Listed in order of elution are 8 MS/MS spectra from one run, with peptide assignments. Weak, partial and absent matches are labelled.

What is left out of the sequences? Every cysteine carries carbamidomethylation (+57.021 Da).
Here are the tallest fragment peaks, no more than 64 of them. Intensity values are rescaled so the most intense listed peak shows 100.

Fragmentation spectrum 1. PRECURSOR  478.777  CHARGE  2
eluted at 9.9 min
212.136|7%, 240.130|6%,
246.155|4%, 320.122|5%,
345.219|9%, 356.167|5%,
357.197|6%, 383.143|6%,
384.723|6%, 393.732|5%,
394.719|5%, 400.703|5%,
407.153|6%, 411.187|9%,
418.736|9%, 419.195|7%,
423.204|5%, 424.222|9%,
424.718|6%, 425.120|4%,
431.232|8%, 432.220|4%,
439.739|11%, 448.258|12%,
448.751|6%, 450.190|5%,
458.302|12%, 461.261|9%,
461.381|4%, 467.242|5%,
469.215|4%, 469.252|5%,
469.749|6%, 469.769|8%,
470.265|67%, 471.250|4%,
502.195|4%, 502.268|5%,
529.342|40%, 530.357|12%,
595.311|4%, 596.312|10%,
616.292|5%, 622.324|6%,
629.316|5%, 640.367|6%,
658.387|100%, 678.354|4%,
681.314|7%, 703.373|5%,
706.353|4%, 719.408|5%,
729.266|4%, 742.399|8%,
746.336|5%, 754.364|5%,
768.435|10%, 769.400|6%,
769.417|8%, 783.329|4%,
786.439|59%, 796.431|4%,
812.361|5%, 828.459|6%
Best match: [Acetyl]-KQEALVAR
Certainty: likely, 80%
Lower-ranked matches: K[Acetyl]QEALVAR [unlikely, 10%]
The fragments leave the site open.
Source protein: Spectrin alpha chain, non-erythrocytic 1 (SPTAN1, Q13813)
Protein's organism: Homo sapiens
Assignments for the first candidate:
| m/z | ion |
|---|---|
| 246.16 | y2 |
| 345.22 | y3 |
| 384.72 | y7-18^2 |
| 393.73 | y7^2 |
| 411.19 | b3-17 |
| 458.30 | y4 |
| 469.77 | parent-18^2 |
| 470.27 | parent-17^2 |
| 529.34 | y5 |
| 595.31 | b5-17 |
| 640.37 | y6-18 |
| 658.39 | y6 |
| 768.44 | y7-18 |
| 769.42 | y7-17 |
| 786.44 | y7 |

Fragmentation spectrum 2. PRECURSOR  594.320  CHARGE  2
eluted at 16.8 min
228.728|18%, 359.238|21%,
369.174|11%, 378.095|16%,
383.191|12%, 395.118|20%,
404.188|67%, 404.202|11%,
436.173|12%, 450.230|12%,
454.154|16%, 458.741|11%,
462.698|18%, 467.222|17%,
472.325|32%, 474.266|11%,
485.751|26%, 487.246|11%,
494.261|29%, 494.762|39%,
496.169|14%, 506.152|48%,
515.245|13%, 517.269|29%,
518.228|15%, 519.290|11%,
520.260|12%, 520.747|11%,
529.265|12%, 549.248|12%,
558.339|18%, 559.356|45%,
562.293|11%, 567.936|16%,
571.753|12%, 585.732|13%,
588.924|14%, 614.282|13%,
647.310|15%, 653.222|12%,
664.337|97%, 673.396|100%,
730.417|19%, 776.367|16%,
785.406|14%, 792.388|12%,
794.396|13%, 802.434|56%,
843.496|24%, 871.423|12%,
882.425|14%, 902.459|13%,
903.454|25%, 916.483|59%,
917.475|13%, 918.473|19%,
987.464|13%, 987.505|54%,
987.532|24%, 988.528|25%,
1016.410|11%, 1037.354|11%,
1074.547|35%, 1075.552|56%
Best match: ISANENSLAVR[Methyl]
Certainty: probable, 85%
Lower-ranked matches: another sequence or form [unlikely, 15%]
Monoisotopic mass: 1186.6306 Da
Explained intensity: 37%
Bond coverage: 8 of 10
Source protein: LIM domain and actin-binding protein 1 (LIMA1, Q9UHB6)
Protein's organism: Homo sapiens
Residues whose order the peaks leave open: A9-R11
Assignments:
| m/z | ion |
|---|---|
| 359.24 | y3 |
| 369.17 | b4-17 |
| 450.23 | y8-17^2 |
| 458.74 | y8^2 |
| 472.33 | y4 |
| 485.75 | y9-17^2 |
| 487.25 | a5 |
| 494.26 | y9^2 |
| 515.25 | b5 |
| 529.27 | y10-17^2 |
| 559.36 | y5 |
| 673.40 | y6 |
| 785.41 | y7-17 |
| 802.43 | y7 |
| 882.43 | b9-18 |
| 916.48 | y8 |
| 987.53 | y9 |
| 988.53 | y9 13C |
| 1074.55 | y10 |

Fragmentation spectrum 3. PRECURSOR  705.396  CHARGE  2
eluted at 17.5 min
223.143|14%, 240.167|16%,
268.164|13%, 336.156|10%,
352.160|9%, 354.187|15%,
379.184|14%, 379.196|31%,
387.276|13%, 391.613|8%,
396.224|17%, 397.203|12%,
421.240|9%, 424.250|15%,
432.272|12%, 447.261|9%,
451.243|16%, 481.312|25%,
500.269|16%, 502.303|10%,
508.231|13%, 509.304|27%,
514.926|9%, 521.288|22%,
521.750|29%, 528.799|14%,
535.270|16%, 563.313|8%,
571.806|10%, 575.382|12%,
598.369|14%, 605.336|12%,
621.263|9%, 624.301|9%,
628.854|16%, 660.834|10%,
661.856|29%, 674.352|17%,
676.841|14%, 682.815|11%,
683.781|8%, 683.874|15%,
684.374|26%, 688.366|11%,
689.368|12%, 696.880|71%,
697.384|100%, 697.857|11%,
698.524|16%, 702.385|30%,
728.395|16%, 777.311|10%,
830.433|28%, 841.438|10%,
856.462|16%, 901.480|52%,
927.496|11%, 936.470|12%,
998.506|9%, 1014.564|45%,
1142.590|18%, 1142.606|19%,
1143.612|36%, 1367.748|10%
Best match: [Delta:H(2)C(2)]-QLQLAQEAAQKR
Certainty: probable, 85%
Lower-ranked matches: another sequence or form [unlikely, 15%]
Monoisotopic mass: 1408.7787 Da
Explained intensity: 46%
Bond coverage: 6 of 11
Source protein: Plectin (PLEC, Q15149)
Protein's organism: Homo sapiens
Residues whose order the peaks leave open: Q1-L2, E7-A8, A9-R12
Assignments:
| m/z | ion |
|---|---|
| 240.17 | a2 |
| 268.16 | b2 |
| 379.20 | b3-17 |
| 396.22 | b3 |
| 451.24 | y8^2 |
| 481.31 | a4 |
| 502.30 | y4 |
| 509.30 | b4 |
| 563.31 | b5-17 |
| 571.81 | y10^2 |
| 684.37 | y6-18 |
| 696.88 | parent-17^2 |
| 697.38 | parent-17^2 13C |
| 702.39 | y6 |
| 830.43 | y7 |
| 901.48 | y8 |
| 1014.56 | y9 |
| 1142.61 | y10 |

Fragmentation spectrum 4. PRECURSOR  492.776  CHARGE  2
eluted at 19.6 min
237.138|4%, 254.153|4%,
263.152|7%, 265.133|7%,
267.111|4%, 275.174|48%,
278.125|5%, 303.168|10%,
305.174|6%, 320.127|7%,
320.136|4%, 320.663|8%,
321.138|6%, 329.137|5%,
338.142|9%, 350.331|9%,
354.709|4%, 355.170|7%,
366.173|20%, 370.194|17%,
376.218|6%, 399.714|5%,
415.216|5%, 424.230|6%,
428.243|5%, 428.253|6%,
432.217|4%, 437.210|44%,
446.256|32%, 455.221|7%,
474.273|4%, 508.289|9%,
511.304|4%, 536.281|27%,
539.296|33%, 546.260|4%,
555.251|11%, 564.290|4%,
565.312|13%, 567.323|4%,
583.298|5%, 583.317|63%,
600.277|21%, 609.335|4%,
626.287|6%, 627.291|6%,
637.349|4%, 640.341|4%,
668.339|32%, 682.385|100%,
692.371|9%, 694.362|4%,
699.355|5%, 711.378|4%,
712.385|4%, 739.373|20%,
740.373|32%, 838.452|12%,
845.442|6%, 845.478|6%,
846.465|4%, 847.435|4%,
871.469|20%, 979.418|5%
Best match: [Delta:H(2)C(2)]-LYVHEAVK
Certainty: likely, 70%
Lower-ranked matches: another sequence or form [unlikely, 30%]
Assignments:
| m/z | ion |
|---|---|
| 275.17 | a2 |
| 303.17 | b2 |
| 320.14 | int HEA-18 |
| 338.14 | int HEA |
| 366.17 | int VHE |
| 370.19 | b6^2 |
| 428.25 | y4-18 |
| 437.21 | int VHEA |
| 446.26 | y4 |
| 511.30 | a4 |
| 539.30 | b4 |
| 565.31 | y5-18 |
| 583.32 | y5 |
| 640.34 | a5 |
| 668.34 | b5 |
| 682.39 | y6 |
| 711.38 | a6 |
| 739.37 | b6 |
| 838.45 | b7 |
| 845.44 | y7 |

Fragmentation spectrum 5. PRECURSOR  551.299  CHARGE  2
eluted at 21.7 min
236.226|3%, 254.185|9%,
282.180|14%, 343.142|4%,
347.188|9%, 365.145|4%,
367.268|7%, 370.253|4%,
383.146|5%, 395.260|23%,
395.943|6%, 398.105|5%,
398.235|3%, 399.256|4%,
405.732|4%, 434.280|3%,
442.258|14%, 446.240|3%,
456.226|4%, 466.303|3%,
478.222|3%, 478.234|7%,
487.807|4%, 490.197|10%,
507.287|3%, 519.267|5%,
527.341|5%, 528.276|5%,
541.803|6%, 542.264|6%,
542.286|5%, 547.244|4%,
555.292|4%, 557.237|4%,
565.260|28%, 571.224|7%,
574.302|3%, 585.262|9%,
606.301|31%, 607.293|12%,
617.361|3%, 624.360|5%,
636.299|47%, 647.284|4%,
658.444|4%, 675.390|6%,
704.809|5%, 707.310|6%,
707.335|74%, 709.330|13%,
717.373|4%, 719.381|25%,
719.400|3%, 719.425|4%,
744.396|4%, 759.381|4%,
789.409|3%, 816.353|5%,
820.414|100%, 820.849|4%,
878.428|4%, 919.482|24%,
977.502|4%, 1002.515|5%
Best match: [Delta:H(2)C(2)]-VGVLAASMEAK
Certainty: likely, 75%
Lower-ranked matches: another sequence or form [unlikely, 25%]
Assignments:
| m/z | ion |
|---|---|
| 254.19 | a3 |
| 282.18 | b3 |
| 347.19 | y3 |
| 367.27 | a4 |
| 395.26 | b4 |
| 466.30 | b5 |
| 478.23 | y4 |
| 542.29 | parent-18^2 |
| 547.24 | y5-18 |
| 565.26 | y5 |
| 624.36 | b7 |
| 636.30 | y6 |
| 707.34 | y7 |
| 820.41 | y8 |
| 919.48 | y9 |

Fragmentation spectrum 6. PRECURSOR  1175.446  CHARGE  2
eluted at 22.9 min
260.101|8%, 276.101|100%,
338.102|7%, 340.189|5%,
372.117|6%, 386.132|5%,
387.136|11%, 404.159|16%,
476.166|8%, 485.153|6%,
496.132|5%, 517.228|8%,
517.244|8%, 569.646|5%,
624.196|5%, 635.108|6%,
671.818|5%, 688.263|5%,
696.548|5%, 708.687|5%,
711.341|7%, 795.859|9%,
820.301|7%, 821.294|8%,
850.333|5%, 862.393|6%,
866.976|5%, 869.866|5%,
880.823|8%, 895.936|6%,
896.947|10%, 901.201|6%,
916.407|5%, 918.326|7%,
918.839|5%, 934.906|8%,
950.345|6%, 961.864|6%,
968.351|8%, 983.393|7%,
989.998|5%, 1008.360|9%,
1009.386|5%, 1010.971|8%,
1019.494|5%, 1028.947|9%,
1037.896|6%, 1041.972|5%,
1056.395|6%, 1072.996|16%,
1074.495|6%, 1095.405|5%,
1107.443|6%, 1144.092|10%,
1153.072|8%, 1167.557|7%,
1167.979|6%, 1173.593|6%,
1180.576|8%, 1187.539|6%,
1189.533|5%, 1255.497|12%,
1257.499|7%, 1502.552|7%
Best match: TGSCCGPTFSSLSCGGGCLQPC
Certainty: probable, 90%
Lower-ranked matches: none close
Monoisotopic mass: 2348.8952 Da
Explained intensity: 36%
Bond coverage: 8 of 21
Residues whose order the peaks leave open: T1-T8, S10-L12, G15-C18, P21-C22
Assignments:
| m/z | ion |
|---|---|
| 276.10 | y2 |
| 387.14 | y3-17 |
| 404.16 | y3 |
| 517.24 | y4 |
| 821.29 | b8 |
| 950.35 | b9-18 |
| 968.35 | b9 |
| 1008.36 | y9 |
| 1095.41 | y10 |
| 1255.50 | b12 |
| 1502.55 | b14 |

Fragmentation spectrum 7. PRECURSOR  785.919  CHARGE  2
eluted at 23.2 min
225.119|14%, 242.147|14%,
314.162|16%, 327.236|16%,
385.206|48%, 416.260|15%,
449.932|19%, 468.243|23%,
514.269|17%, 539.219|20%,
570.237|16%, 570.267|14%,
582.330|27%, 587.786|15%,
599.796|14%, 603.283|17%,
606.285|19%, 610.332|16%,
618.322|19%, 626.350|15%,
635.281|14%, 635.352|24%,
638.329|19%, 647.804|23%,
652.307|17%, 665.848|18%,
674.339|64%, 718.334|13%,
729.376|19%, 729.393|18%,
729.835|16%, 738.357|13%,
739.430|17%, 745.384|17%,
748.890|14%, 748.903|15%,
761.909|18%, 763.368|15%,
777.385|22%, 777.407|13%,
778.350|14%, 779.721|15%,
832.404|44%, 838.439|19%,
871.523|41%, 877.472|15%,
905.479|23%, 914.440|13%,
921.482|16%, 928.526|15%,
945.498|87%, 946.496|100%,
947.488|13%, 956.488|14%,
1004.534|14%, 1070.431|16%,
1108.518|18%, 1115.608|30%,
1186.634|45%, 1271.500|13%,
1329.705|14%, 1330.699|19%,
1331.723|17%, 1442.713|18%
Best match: LQE[Methyl]AGILSAEELQR
Certainty: probable, 90%
Lower-ranked matches: none close
Monoisotopic mass: 1569.8362 Da
Explained intensity: 41%
Bond coverage: 9 of 13
Source protein: Plectin (PLEC, Q15149)
Protein's organism: Homo sapiens
Residues whose order the peaks leave open: G5-I6, L12-R14
Assignments:
| m/z | ion |
|---|---|
| 225.12 | b2-17 |
| 242.15 | b2 |
| 385.21 | b3 |
| 416.26 | y3 |
| 626.35 | b6 |
| 674.34 | y5 |
| 729.38 | y13^2 |
| 739.43 | b7 |
| 745.38 | y6 |
| 777.41 | parent-17^2 |
| 832.40 | y7 |
| 945.50 | y8 |
| 946.50 | y8 13C |
| 1115.61 | y10 |
| 1186.63 | y11 |
| 1329.71 | y12 |
| 1330.70 | y12 13C |

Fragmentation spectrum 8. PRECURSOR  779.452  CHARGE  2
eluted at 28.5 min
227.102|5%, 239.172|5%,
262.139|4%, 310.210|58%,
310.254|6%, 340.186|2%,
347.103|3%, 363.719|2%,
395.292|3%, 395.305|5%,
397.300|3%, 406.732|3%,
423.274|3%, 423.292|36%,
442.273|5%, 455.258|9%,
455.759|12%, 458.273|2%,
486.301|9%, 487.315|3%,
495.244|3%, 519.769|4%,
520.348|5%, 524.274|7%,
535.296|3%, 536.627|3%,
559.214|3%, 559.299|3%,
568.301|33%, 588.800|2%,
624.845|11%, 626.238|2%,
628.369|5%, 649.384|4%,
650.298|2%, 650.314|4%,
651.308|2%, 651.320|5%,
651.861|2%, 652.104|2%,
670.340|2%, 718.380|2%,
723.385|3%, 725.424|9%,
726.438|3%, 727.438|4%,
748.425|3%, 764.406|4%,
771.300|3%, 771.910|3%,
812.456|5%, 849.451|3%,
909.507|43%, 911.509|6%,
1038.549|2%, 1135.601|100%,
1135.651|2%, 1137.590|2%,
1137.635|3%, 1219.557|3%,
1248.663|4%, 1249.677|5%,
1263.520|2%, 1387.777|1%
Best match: [Delta:H(2)C(2)]-VLALPEPSPAAPTLR
Certainty: probable, 90%
Lower-ranked matches: none close
Monoisotopic mass: 1556.8926 Da
Explained intensity: 70%
Bond coverage: 9 of 14
Source protein: Plectin (PLEC, Q15149)
Protein's organism: Homo sapiens
Residues whose order the peaks leave open: V1-L2, P12-R15
Assignments:
| m/z | ion |
|---|---|
| 227.10 | int PE |
| 239.17 | b2 |
| 310.21 | b3 |
| 340.19 | int LPE |
| 406.73 | y8^2 |
| 423.29 | b4 |
| 455.26 | y9^2 |
| 486.30 | y4 |
| 520.35 | b5 |
| 559.30 | y11-18^2 |
| 568.30 | y11^2 |
| 624.85 | y12^2 |
| 628.37 | y6 |
| 649.38 | b6 |
| 725.42 | y7 |
| 812.46 | y8 |
| 909.51 | y9 |
| 1038.55 | y10 |
| 1135.60 | y11 |

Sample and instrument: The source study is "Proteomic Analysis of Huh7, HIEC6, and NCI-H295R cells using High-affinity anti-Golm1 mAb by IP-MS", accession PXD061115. Sample origin: Homo sapiens. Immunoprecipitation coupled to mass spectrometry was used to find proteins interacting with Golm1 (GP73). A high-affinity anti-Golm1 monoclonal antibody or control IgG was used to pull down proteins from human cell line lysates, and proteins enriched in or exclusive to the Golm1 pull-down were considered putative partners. The peptides result from digestion with trypsin. These spectra were measured on Bruker Daltonics timsTOF series.